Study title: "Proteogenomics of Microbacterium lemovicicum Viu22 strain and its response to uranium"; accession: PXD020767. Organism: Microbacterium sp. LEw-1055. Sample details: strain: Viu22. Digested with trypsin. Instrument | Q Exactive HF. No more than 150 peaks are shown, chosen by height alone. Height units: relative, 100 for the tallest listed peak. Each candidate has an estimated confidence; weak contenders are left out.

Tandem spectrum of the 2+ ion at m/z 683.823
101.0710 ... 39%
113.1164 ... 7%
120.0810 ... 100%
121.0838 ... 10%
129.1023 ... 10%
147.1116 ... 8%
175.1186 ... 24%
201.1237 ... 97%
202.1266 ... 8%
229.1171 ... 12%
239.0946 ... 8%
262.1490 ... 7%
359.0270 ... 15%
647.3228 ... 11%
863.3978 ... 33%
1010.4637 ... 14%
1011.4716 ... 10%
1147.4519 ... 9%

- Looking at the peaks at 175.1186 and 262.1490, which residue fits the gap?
  Gap of 87.0304 observed, consistent with residue mass 87.0320 for serine (S).

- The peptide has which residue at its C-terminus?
  It is arginine (R).

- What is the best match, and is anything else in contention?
  1) DIQFSEAQWSR - confident, 99%

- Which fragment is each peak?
  immonium Q (101.0710); immonium F (120.0810); immonium F M+1 (121.0838); y1 (175.1186); a2 (201.1237); a2 M+1 (202.1266); b2 (229.1171); y2 (262.1490); y5 (647.3228); y7 (863.3978); y8 (1010.4637); y8 M+1 (1011.4716)